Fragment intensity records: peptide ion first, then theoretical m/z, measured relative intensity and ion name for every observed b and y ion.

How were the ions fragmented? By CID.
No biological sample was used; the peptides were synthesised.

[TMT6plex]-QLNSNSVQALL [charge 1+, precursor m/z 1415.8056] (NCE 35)
471.313 14 b2
585.356 21 b3
672.388 18 b4
786.431 43 b5
873.463 54 b6
945.500 29 y9
972.531 89 b7
1058.584 7 y10
1100.590 79 b8
1171.627 100 b9
1284.711 71 b10

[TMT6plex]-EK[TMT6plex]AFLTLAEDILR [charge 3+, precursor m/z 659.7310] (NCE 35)
288.203 1 y2
359.213 6 b1
394.258 7 b3^2
401.287 21 y3
467.792 20 b4^2
516.314 8 y4
524.334 19 b5^2
574.858 27 b6^2
595.843 1 y10^2
631.400 18 b7^2
645.357 10 y5
666.918 13 b8^2
716.394 12 y6
731.440 14 b9^2
787.508 1 b3
788.953 100 b10^2
809.990 7 y12^2
829.478 8 y7
845.495 11 b11^2
902.037 6 b12^2
930.525 12 y8
934.576 1 b4
1043.609 6 y9
1047.660 2 b5
1148.708 1 b6
1190.678 2 y10
1261.715 2 y11

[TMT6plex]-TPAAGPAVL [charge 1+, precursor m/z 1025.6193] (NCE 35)
331.218 8 b1
399.260 2 y4
456.282 1 y5
499.308 17 b3
527.319 3 y6
570.345 27 b4
627.366 25 b5
695.409 55 y8
724.419 2 b6
795.456 30 b7
894.525 100 b8

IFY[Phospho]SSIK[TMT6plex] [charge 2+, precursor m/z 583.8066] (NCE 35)
261.160 13 b2
332.216 2 y4^2
376.276 100 y1
453.730 3 y5^2
489.360 50 y2
504.189 50 b3
527.265 37 y6^2
576.392 26 y3
591.221 6 b4
663.424 48 y4
678.253 14 b5
791.338 16 b6
906.453 79 y5
1053.522 2 y6

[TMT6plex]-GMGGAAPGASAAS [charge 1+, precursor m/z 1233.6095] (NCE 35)
418.232 4 b2
475.254 6 b3
532.275 19 b4
560.267 12 y7
603.312 47 b5
631.305 3 y8
674.349 93 b6
771.402 3 b7
828.424 12 b8
899.461 25 b9
986.493 22 b10
1057.530 84 b11
1128.567 100 b12